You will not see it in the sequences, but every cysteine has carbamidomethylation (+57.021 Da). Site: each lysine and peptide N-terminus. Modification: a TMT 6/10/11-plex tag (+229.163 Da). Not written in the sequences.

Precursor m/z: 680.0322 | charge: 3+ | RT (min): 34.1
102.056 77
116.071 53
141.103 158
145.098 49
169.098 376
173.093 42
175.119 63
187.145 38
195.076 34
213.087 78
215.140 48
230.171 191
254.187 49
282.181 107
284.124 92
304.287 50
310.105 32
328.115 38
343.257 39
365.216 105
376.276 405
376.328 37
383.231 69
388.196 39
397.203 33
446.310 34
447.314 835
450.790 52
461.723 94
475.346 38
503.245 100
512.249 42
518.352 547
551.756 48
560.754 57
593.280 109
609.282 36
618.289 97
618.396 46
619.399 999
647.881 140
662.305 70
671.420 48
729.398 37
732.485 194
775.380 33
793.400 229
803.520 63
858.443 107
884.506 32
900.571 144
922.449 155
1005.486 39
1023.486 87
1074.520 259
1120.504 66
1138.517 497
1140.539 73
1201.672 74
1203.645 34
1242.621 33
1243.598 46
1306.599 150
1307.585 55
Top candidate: M[Oxidation]SESLETDPAITAAK
Probability: 99%
Formula: C81[13C]8H150N18[15N]2O31S
Theoretical neutral mass: 2037.0706 Da
Precursor mass error: +2.1 ppm
Protein match: Ras-related protein Rab-3C (Rab3c, P62824)
Residues: 195-209
Observed mass: 2037.075 Da
Stretches of unproven order: M1-E3, S4-L5
Peak assignments: 376.28 = y1; 447.31 = y2; 518.35 = y3; 619.40 = y4; 732.49 = y5; 803.52 = y6; 900.57 = y7; 450.79 = y7²⁺; 593.28 = b3; 793.40 = b5; 922.45 = b6; 1023.49 = b7; 1138.52 = b8; 1306.60 = b10; 662.31 = b4-H2O; 729.40 = b5-CH4SO; 775.38 = b5-H2O; 858.44 = b6-CH4SO; 1005.49 = b7-H2O; 1074.52 = b8-CH4SO; 1120.50 = b8-H2O; 141.10 = int(PA-CO); 145.10 = int(TA-CO); 169.10 = int(PA); 173.09 = int(TA); 187.15 = int(IT-CO); 213.09 = int(DP); 215.14 = int(IT); 282.18 = int(PAI); 284.12 = int(DPA); 383.23 = int(PAIT); 102.06 = E immonium; 230.17 = tag ion

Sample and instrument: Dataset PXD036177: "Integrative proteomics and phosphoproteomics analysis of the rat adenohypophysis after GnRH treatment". The material is from Rattus norvegicus. Recorded for this sample: material: adenohypophysis; multiplexed conditions: negative control and GnRH (gonadorelin) treated. Protein digestion was performed with trypsin. Setup: Q Exactive HF, HCD.